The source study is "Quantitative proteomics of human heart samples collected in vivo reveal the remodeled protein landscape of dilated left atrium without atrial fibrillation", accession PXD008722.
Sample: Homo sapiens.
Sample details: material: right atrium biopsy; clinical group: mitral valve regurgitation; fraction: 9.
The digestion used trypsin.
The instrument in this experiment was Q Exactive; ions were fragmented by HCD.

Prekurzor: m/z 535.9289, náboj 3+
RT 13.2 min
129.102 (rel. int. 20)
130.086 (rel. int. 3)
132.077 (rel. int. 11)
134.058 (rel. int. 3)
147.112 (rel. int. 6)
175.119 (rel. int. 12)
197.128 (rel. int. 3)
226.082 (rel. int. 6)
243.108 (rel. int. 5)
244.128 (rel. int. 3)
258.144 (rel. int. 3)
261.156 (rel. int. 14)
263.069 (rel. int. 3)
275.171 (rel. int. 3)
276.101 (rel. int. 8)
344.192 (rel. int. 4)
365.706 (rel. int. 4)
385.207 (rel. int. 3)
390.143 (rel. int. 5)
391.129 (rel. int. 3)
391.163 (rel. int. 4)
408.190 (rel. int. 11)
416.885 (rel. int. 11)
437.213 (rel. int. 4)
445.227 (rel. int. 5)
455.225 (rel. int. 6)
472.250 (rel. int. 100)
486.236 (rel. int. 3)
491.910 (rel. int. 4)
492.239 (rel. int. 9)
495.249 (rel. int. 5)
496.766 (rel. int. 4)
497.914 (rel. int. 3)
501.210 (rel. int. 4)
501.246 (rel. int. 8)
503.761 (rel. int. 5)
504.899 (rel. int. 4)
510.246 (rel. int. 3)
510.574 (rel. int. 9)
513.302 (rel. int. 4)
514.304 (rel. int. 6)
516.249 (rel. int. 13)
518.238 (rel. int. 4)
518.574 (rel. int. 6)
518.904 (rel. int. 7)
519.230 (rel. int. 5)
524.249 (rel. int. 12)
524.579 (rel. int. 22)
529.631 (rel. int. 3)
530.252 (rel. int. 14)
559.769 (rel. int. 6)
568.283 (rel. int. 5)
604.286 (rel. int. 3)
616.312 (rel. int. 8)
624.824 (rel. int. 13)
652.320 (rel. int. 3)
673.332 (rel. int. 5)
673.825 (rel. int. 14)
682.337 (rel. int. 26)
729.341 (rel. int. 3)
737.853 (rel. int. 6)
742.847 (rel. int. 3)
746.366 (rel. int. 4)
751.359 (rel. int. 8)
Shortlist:
1. NQDLEFERNRER, probability 0.99
Theoretical neutral mass: 1604.7655 Da | Precursor mass error: -0.4 ppm | Matched intensity: 30% | Bond coverage: 7 of 11 | Taxon: Homo sapiens | Measured neutral mass: 1604.765 Da | Order not shown by the fragments: F6-E7, R8-E11
Peaks accounted for: 682.337 [y10++], 673.825 [y10-NH3++], 530.252 [p-NH3+++], 624.824 [y9++], 175.119 [y1], 416.885 [y9+++], 616.312 [y9-NH3++], 737.853 [y11-NH3++], 559.769 [y8-NH3++], 455.225 [y10+++], 226.082 [b2-NH3], 568.283 [y8++], 495.249 [y7-NH3++], 503.761 [y7++], 673.332 [y10-H2O++], 243.108 [b2], 746.366 [y11++], 365.706 [y5++], 497.914 [y11+++]